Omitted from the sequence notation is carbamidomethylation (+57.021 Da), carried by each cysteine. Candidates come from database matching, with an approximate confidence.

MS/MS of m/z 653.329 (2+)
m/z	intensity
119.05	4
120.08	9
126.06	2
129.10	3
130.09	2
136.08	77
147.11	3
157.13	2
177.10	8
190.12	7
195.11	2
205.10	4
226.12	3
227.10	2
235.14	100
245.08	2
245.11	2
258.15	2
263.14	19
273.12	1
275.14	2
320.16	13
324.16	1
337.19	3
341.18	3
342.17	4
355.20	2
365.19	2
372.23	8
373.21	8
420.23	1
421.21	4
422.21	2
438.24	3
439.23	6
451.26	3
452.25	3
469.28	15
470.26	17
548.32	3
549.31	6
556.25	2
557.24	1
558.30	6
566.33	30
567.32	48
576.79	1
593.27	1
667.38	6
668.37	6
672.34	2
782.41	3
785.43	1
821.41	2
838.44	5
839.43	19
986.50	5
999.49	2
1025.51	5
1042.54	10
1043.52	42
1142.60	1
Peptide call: YVGFGN[+0.9840]TPPPQK (0.95)
Elemental formula: C61H88N14O18
Theoretical neutral mass: 1304.6401 Da
Bonds covered: 9 of 11
Precursor neutral mass: 1304.643 Da
Residues whose order the peaks leave open: Y1-V2, P10-Q11
Fragment annotation:
F immonium	120.08
y_1-H2O	129.10
y_1-NH3	130.09
Y immonium	136.08
y_1	147.11
internal GF-CO	177.10
internal PP	195.11
internal GF	205.10
internal PQ	226.12
a_2	235.14
y_2-NH3	258.15
b_2	263.14
b_3	320.16
y_3-NH3	355.20
y_3	372.23
y_4-H2O	451.26
y_4-NH3	452.25
y_4	469.28
y_5-NH3	549.31
y_5	566.33
y_6	667.38
y_7	782.41
y_8-H2O	821.41
y_8	839.43
y_9	986.50
y_10-H2O	1025.51
y_10	1043.52

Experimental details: organism=Homo sapiens. Digestion: trypsin. The spectra were recorded with HCD fragmentation.